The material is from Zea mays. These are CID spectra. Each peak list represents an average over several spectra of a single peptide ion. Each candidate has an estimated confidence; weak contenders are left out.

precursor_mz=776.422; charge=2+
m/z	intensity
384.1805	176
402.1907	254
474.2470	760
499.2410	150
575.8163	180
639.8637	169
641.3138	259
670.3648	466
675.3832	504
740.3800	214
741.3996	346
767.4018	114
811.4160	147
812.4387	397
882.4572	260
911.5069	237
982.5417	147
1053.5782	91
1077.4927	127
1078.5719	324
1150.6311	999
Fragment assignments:
m/z 474.2470: y(4)
m/z 670.3648: y(6) +PV
m/z 741.3996: y(7) +A
m/z 812.4387: y(8) +A
m/z 911.5069: y(9) +V
m/z 982.5417: y(10) +A
m/z 1053.5782: y(11) +A
m/z 1150.6311: y(12) +P
m/z 575.8163: y(12)^2
m/z 639.8637: y(13)^2 +K
m/z 675.3832: y(14)^2 +A
m/z 402.1907: b(4)
m/z 499.2410: b(5) +P
m/z 641.3138: b(7) +AA
m/z 740.3800: b(8) +V
m/z 811.4160: b(9) +A
m/z 882.4572: b(10) +A
m/z 1078.5719: b(12) +PV
m/z 384.1805: b(4)-18
m/z 767.4018: parent-18^2
Ranking:
1. SDAKPAAVAAPVPETK [0.99]
Mods: none
Monoisotopic mass: 1550.8304 Da
Share of listed intensity explained: 98%
Cleavages seen: 10 of 15
Residues the ladder does not order: S1-D2, P11-V12, P13-K16